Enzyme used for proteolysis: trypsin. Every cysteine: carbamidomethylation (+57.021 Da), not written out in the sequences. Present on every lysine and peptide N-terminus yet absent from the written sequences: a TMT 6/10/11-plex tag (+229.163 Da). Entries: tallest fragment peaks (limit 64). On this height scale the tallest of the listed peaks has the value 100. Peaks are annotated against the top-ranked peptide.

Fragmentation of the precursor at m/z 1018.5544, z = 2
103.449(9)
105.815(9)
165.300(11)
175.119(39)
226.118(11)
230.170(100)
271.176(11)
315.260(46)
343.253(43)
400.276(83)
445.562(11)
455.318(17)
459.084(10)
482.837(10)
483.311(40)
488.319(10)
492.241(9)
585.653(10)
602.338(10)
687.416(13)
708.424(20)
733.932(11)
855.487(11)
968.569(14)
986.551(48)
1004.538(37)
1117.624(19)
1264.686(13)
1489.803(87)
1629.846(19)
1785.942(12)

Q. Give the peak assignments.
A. 175.12 is y1; 488.32 is y4; 687.42 is y6; 1004.54 is y9; 1117.62 is y10; 1264.69 is y11; 1489.80 is y13; 343.25 is b1; 400.28 is b2; 271.18 is y2-NH3; 483.31 is b3-CH4SO; 708.42 is b5-CH4SO; 855.49 is b6-CH4SO; 315.26 is a1; 986.55 is precursor-CH4SO++; 226.12 is internal-PQ; 230.17 is cleaved tag

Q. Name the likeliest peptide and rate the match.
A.
* LGM(ox)PQFLSTEAQSLLR (99%)

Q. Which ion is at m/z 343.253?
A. The ion at m/z 343.253 is b1, corresponding to the first residue (L), charge 1+.